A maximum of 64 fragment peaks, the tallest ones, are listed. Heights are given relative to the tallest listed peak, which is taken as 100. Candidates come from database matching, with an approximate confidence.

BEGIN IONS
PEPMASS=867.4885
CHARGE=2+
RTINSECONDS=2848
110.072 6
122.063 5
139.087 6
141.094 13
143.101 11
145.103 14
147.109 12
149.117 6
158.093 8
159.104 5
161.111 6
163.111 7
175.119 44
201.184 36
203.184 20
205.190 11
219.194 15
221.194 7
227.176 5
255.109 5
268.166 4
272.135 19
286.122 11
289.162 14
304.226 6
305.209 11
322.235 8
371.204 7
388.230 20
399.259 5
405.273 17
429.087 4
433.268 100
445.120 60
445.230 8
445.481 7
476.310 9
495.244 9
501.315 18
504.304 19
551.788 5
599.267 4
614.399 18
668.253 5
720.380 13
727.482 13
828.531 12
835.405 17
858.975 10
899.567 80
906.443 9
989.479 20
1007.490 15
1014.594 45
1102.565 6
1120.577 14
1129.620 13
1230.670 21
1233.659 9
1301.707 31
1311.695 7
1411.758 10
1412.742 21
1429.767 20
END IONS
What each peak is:
158.093  y1-NH3
175.119  y1
227.176  internal LL
272.135  y2-NH3
289.162  y2
305.209  intact tag
371.204  y3-NH3
388.230  y3
399.259  internal ATLL
405.273  a1
433.268  b1
476.310  a2
501.315  y4
504.304  b2
614.399  y5
720.380  b4
727.482  y6
828.531  y7
835.405  b5
858.975  precursor-NH3²⁺
899.567  y8
906.443  b6
989.479  b7-H2O
1007.490  b7
1014.594  y9
1102.565  b8-H2O
1120.577  b8
1129.620  y10
1230.670  y11
1233.659  b9
1301.707  y12
First choice: [iTRAQ8plex]-QATDDATLLIVNR (99%)
Mods: an iTRAQ 8-plex tag on the N-terminus | Molecular formula: C67[13C]7H128N21[15N]O25 | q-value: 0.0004 | Observed mass: 1732.962 Da | Order taken from the database: none

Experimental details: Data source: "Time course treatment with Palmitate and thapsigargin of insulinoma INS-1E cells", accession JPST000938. The sample was prepared from Rattus rattus. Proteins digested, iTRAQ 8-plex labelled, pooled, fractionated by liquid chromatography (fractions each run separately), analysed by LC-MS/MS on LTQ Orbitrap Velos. Experimental condition: material: INS-1E insulinoma cells; strain: INS-1E. The digesting enzyme was trypsin. The fragmentation method was HCD, and the measurements were made on LTQ Orbitrap Velos.